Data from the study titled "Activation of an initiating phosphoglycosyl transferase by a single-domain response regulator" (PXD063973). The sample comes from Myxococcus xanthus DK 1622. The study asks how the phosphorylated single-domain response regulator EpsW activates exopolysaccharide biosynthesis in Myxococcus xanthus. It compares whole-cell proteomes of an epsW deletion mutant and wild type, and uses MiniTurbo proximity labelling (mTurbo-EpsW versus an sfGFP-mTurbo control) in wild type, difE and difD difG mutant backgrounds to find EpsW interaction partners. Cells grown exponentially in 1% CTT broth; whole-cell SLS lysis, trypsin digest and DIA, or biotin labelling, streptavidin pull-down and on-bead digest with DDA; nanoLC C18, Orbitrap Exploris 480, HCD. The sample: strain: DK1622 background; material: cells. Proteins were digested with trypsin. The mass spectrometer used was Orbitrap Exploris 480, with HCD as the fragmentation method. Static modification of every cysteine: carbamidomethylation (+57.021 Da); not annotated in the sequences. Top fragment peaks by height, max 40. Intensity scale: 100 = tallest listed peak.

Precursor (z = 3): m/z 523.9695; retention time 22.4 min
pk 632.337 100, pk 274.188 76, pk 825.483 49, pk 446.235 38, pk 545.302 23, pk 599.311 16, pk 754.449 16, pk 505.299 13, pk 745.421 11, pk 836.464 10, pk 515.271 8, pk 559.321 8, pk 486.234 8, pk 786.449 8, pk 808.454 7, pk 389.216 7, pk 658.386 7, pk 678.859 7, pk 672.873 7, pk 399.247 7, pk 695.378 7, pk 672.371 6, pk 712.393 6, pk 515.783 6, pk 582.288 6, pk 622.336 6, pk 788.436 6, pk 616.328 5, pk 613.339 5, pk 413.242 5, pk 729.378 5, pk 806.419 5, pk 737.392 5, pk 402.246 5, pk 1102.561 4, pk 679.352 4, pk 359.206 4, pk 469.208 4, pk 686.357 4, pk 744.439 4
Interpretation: ILLKGDNALSVGDVR
How sure: very strong, 99%
Alternatives: none in contention
Modified residues: none
Theoretical neutral mass: 1568.8886 Da
Share of listed intensity explained: 66%
Bond coverage: 9 of 14
Source protein: Biopolymer transport protein, ExbD/TolR family (MXAN_1447, Q1DCB9)
Protein positions: 102-116
Species: Myxococcus xanthus
Observed mass: 1568.887 Da
Residues the ladder does not order: L3-K4, G5-N7, V14-R15
Assigned peaks: y2 at 274.19 | y3 at 389.22 | b8++ at 413.24 | y4 at 446.24 | y5 at 545.30 | y6 at 632.34 | y13++ at 672.37 | y13++ isotope at 672.87 | y7 at 745.42 | b7 at 754.45 | b8-NH3 at 808.45 | b8 at 825.48 | y11 at 1102.56